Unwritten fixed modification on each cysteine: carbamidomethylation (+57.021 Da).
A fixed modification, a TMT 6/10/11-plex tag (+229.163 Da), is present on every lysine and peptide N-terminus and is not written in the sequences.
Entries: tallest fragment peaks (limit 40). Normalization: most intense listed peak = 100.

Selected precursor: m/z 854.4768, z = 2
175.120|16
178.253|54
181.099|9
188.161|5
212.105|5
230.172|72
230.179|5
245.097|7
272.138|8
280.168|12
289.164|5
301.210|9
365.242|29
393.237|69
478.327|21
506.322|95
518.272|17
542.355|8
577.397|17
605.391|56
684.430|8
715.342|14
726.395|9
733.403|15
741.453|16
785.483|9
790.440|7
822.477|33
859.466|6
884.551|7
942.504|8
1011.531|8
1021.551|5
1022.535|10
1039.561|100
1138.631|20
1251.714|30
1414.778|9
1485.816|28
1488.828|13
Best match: YLVPM[+15.9949]VIEQTNR [95%]
PTMs: oxidation on M5
Elemental formula: C73[13C]4H127N18[15N]O22S
Error: +9.5 ppm
Bonds covered: 7 of 11
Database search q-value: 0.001
Protein match: ATP-dependent Clp protease proteolytic subunit 2 (clpP2, Q24S49)
Protein positions: 3-14
Taxon: Desulfitobacterium hafniense
Termini: one end was not made by the enzyme
Peak assignments: y9-CH4SO+ (1039.561); b2+ (506.322); tag ion (230.172); b1+ (393.237); b3+ (605.391); parent-CH4SO++ (822.477); y11-CH4SO+ (1251.714); a1+ (365.242); a2+ (478.327); y10-CH4SO+ (1138.631); a3+ (577.397); y4+ (518.272); y1+ (175.120); b5-CH4SO+ (785.483); b4-H2O+ (684.430); y2-NH3+ (272.138); y8-CH4SO+ (942.504); b6-CH4SO+ (884.551); y7+ (859.466); y2+ (289.164)

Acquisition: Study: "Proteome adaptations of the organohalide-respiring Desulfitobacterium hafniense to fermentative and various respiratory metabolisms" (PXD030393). The sample material stems from Desulfitobacterium hafniense DCB-2. Conditions of this sample: strain: DCB-2; material: cells; extract: OFF-Gel peptide fraction; fraction: 07. The digestion used trypsin. Instrument and fragmentation method: Orbitrap Fusion Lumos, HCD.